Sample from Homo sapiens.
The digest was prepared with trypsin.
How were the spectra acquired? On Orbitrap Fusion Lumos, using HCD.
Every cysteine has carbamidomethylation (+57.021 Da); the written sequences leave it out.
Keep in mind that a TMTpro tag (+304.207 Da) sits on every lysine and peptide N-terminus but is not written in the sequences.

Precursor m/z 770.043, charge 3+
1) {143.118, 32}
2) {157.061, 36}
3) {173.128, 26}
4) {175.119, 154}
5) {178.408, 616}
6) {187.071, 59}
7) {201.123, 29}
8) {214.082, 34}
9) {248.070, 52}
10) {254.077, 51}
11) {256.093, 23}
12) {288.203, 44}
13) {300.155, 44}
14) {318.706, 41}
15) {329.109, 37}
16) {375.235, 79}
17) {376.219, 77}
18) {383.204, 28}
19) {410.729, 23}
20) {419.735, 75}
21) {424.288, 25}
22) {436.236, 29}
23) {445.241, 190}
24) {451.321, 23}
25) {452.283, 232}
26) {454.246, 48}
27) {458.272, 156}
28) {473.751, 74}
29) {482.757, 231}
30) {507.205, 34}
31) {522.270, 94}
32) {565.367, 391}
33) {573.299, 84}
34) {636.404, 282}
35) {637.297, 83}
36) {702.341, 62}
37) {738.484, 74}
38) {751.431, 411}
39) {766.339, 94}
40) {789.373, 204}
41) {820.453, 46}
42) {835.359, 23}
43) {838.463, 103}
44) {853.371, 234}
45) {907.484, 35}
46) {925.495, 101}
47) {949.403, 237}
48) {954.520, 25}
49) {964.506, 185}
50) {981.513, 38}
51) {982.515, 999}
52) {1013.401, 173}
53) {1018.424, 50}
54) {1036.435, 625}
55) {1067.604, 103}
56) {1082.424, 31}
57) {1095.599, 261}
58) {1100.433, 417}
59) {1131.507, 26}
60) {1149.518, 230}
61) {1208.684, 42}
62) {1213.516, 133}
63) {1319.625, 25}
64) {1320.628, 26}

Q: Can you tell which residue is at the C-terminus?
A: Arginine (R)

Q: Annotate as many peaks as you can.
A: y1 at 175.119; y2 at 288.203; y3 at 375.235; y4 at 522.270; y5 at 637.297; y6 at 766.339; y7 at 853.371; y8 at 1013.401; y8²⁺ at 507.205; y9 at 1100.433; y10 at 1213.516; b1 at 452.283; b2 at 565.367; b3 at 636.404; b4 at 751.431; b5 at 838.463; b6 at 925.495; b7 at 982.515; b8 at 1095.599; b9 at 1208.684; y4-CH4SO at 458.272; y5-CH4SO at 573.299; y6-CH4SO at 702.341; y7-CH4SO at 789.373; y7-H2O at 835.359; y8-CH4SO at 949.403; y9-CH4SO at 1036.435; y9-H2O at 1082.424; y10-CH4SO at 1149.518; y12-CH4SO at 1319.625; b5-H2O at 820.453; b6-H2O at 907.484; b7-H2O at 964.506; a1 at 424.288; a7 at 954.520; a8 at 1067.604; int. LS-CO at 173.128; int. AD at 187.071; int. LS at 201.123; int. SC at 248.070; int. LAD at 300.155; y12-CH4SO+i at 1320.628

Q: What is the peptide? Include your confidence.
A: FLADSSGLLSCSEDM(ox)SIR (confident, 99%)

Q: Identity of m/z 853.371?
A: The peak at m/z 853.371 is y7: the last 7 residues (SEDMSIR), charge 1+.

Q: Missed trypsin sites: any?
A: No site was missed.

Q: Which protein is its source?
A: TAF5-like RNA polymerase II p300/CBP-associated factor-associated factor 65 kDa subunit 5L (TAF5L, O75529), residues 350 to 367.